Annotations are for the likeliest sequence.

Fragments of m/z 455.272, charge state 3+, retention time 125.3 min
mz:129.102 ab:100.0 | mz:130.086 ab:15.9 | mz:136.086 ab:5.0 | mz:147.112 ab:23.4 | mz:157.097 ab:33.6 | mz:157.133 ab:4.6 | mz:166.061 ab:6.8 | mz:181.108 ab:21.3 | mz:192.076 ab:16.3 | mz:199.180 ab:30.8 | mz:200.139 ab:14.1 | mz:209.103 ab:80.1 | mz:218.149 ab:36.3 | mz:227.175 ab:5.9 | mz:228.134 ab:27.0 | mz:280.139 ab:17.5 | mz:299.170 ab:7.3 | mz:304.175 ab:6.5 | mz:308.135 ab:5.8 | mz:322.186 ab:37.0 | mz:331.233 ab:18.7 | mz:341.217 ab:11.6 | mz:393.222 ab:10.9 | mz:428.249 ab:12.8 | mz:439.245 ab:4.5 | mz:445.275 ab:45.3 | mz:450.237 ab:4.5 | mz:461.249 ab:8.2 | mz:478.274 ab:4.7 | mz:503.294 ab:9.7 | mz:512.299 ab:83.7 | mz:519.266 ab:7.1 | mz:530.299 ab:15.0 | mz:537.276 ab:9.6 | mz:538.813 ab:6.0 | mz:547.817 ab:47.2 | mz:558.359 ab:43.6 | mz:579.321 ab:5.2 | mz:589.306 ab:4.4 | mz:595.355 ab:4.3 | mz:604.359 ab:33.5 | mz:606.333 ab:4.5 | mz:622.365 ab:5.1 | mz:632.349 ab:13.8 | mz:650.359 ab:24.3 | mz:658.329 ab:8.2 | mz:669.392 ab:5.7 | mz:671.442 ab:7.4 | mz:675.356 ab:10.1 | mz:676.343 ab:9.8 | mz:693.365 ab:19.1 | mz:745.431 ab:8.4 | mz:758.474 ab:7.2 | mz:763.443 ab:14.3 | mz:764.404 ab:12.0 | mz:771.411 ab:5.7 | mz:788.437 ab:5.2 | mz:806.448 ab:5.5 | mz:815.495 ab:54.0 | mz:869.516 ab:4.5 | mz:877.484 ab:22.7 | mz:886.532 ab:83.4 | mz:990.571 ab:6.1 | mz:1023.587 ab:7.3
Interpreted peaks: 129.102 (a(1)) | 130.086 (y(1)-NH3) | 147.112 (y(1)) | 157.097 (b(1)) | 181.108 (AH-CO internal) | 199.180 (LL-CO internal) | 200.139 (y(2)-H2O) | 209.103 (AH internal) | 218.149 (y(2)) | 227.175 (LL internal) | 228.134 (LN internal) | 280.139 (AHA internal) | 299.170 (NLA internal) | 322.186 (IAH internal) | 331.233 (y(3)) | 341.217 (b(3)) | 393.222 (IAHA internal) | 428.249 (y(4)-NH3) | 445.275 (y(4)) | 478.274 (b(4)) | 503.294 (y(10)-H2O++) | 512.299 (y(10)++) | 538.813 (y(11)-H2O++) | 547.817 (y(11)++) | 558.359 (y(5)) | 595.355 (y(12)-H2O++) | 604.359 (y(12)++) | 606.333 (b(6)) | 671.442 (y(6)) | 675.356 (b(7)-H2O) | 693.365 (b(7)) | 758.474 (y(7)) | 788.437 (b(8)-H2O) | 806.448 (b(8)) | 815.495 (y(8)) | 886.532 (y(9)) | 1023.587 (y(10))
Best hit: [Carbamyl]-LIAHAGSLLNLAK (prob. 0.99)
Monoisotopic mass: 1362.7983 Da; Bonds covered: 12 of 12; Protein: Nucleolar protein 58 (NOP58, Q9Y2X3); Residues: 298-310; Organism: Homo sapiens; Observed mass: 1362.794 Da; Residues the ladder does not order: none

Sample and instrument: Sampled organism(s): Homo sapiens. Experimental condition: run type: fraction series; strain: HEK293; material: cells; dose: 1 mg peptide; fraction: 06. Proteins were cut into peptides with trypsin. The data were collected using HCD fragmentation.